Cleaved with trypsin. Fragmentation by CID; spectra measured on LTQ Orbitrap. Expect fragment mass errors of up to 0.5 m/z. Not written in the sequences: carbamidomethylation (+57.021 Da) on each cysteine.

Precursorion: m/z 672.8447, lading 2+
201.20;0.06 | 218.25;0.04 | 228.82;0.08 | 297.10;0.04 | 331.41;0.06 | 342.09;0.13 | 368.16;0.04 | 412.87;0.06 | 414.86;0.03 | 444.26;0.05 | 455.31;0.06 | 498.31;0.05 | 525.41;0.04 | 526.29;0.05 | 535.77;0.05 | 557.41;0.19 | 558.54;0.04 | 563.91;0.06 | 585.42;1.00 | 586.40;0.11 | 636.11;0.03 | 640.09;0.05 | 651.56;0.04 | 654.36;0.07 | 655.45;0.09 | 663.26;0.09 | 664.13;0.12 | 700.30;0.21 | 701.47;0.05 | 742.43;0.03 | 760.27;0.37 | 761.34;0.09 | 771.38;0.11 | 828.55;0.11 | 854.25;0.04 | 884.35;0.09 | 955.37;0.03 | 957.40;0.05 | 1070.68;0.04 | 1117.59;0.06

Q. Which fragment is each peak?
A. {"y5+": 585.42, "y6+ +D": 700.30, "y7+ +K": 828.55, "y7++": 414.86, "y8+ +E": 957.40, "y9+ +I": 1070.68, "y9++": 535.77, "b6+": 760.27, "b6-H2O+": 742.43, "y6-H2O++ or y6-NH3++": 342.09, "y5+ 13C": 586.40, "y6+ 13C": 701.47, "b6+ 13C": 761.34}

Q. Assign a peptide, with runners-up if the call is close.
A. (pyro)-QYIEKDPALER
How sure: confident, 99%

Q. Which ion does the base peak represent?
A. What appears at m/z 585.42 is y5+, namely the last 5 residues (PALER), charge 1+.